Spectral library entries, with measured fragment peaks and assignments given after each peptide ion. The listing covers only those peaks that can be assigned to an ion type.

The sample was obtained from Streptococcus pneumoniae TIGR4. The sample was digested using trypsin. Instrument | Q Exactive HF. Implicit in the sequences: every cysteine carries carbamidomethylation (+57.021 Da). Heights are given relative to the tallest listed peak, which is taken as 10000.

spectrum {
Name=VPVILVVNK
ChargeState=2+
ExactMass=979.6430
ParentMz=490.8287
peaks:
169.134(10000) = a2
197.128(6587) = b2
70.066(5288) = immonium P
685.453(3806) = y6
72.081(3547) = immonium V
129.102(3315) = y1-18
261.154(3206) = y2
310.209(3088) = PVI internal
86.097(2183) = immonium L/I
459.293(1942) = y4
572.369(1648) = y5
}
ID confidence: near certain

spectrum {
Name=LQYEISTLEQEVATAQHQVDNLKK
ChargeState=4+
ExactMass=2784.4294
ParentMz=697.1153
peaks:
242.149(10000) = b2
293.113(6997) = YE internal
534.256(6387) = b4
676.868(6216) = y12^2+
240.098(6064) = EQ-18 internal
981.549(5352) = y8
726.405(5039) = y13^2+
258.108(3870) = EQ internal
647.340(3811) = b5
502.335(3635) = y4
641.346(3599) = y11^2+
243.134(3381) = EI internal
716.416(3342) = y6
846.448(3315) = y15-17^2+
844.492(3252) = y7
835.426(2979) = b7
225.123(2932) = b2-17
1180.656(2756) = y10
790.925(2747) = y14^2+
1281.676(2671) = y11
265.118(2649) = YE-28 internal
617.360(2646) = y5
1352.740(2568) = y12
215.138(2554) = TL internal
782.412(2551) = y14-17^2+
817.420(2329) = b7-18
517.228(2117) = b4-17
818.395(2017) = b7-17
405.213(1925) = b3
827.469(1736) = y7-17
781.926(1726) = y14-18^2+
590.825(1716) = y10^2+
1092.565(1703) = y9-17
1109.624(1693) = y9
668.351(1654) = y12-17^2+
431.217(1593) = EIST internal
667.868(1469) = y12-18^2+
201.124(1448) = IS internal
491.270(1411) = y8^2+
}
ID confidence: near certain